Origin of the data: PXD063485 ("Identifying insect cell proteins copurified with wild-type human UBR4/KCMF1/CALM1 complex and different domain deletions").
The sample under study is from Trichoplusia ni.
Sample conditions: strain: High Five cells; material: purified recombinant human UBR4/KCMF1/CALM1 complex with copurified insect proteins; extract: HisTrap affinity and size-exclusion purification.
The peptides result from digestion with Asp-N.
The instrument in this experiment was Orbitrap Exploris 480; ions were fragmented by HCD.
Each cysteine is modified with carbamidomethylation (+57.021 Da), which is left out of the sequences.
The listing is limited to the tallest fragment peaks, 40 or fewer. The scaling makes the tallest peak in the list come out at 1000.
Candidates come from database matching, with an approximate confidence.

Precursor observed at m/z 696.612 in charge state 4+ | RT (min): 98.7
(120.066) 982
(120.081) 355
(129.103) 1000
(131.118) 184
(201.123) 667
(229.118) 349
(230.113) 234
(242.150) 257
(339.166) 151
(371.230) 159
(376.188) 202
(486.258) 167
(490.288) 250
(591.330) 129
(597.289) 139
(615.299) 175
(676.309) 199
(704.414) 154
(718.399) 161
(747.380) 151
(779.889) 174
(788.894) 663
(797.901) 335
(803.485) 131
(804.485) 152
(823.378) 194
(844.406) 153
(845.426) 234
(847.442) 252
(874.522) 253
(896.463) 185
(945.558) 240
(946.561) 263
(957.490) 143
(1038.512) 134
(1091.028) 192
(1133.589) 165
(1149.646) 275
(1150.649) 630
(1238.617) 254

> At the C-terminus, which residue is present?
T (threonine).

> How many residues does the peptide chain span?
A total of 24 residues.

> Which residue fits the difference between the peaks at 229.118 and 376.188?
Observed difference: 147.070. Matching residue: phenylalanine (F). Residue mass: 147.068.

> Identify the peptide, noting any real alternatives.
  DLFYHFKSISPTGTITQEDIKEIT	99%

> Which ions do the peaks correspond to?
- 120.066: y1
- 201.123: a2
- 788.894: b14-H2O++
- 120.081: imm. F
- 229.118: b2
- 797.901: b14++
- 1238.617: b10
- 847.442: y7
- 490.288: y4
- 230.113: int(TQ)
- 376.188: b3
- 676.309: b5
- 823.378: b6
- 1091.028: b19++
- 486.258: int(EDIK)
- 1133.589: b9-H2O
- 718.399: y6
- 371.230: int(IKE)
- 747.380: b13++
- 957.490: y8-H2O
- 1038.512: b8

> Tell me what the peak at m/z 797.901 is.
m/z 797.901 is identified as b14++, representing the first 14 residues (DLFYHFKSISPTGT), charge 2+.

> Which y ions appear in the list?
y1, y4, y6 and y7.

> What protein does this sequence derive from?
Rho GTPase-activating protein 190 isoform X1 (LOC113498072, A0A7E5VZJ4), residues 523 to 546.